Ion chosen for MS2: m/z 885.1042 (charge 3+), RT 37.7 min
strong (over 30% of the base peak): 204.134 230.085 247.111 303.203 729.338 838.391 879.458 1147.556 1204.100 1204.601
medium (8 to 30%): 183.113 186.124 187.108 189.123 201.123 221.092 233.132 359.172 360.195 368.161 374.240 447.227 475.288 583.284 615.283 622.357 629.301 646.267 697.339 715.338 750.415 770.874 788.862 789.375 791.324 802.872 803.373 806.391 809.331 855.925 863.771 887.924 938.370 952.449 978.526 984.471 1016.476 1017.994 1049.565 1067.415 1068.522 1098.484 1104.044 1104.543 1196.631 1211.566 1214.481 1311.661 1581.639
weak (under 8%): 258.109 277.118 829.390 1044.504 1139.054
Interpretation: VM[+15.9949]ISATHSRDDLDFAVEQFTAVGK (almost certain)
Modifications: oxidation on M2
Monoisotopic mass: 2652.2854 Da
Share of listed intensity explained: 72%
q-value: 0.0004
Species: Coprothermobacter proteolyticus
Peak annotations: 247.111 is b2, 204.134 is y2, 1204.601 is y22++ isotope, 879.458 is y8, 1147.556 is y21++, 729.338 is b13++, 303.203 is y3, 838.391 is b15++, 1204.100 is y22++, 978.526 is y9, 374.240 is y4, 475.288 is y5, 622.357 is y6, 1049.565 is y10, 360.195 is b3, 615.283 is b11++, 1104.543 is y20++ isotope, 1196.631 is y11, 803.373 is b14++ isotope, 952.449 is b17++, 750.415 is y7, 863.771 is parent-CH4SO+++, 183.113 is b2-CH4SO, 802.872 is b14++, 1017.994 is y18++, 887.924 is b16++, 1068.522 is y19++, 1016.476 is b18++, 187.108 is y2-NH3, 186.124 is y2-H2O, 1104.044 is y20++, 201.123 is internal-IS, 1311.661 is y12, 447.227 is b4, 829.390 is b15-H2O++, 258.109 is internal-EQ

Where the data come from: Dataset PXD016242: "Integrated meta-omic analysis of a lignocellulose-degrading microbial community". Experimental condition: organism: SEM1b microbial consortium (Ruminiclostridium thermocellum, Coprothermobacter proteolyticus, Methanothermobacter thermautotrophicus and others); material: cells from culture; medium: spruce cellulose medium; time: 38 h. The peptides result from digestion with trypsin. Spectra were acquired by HCD fragmentation; the instrument was Q Exactive.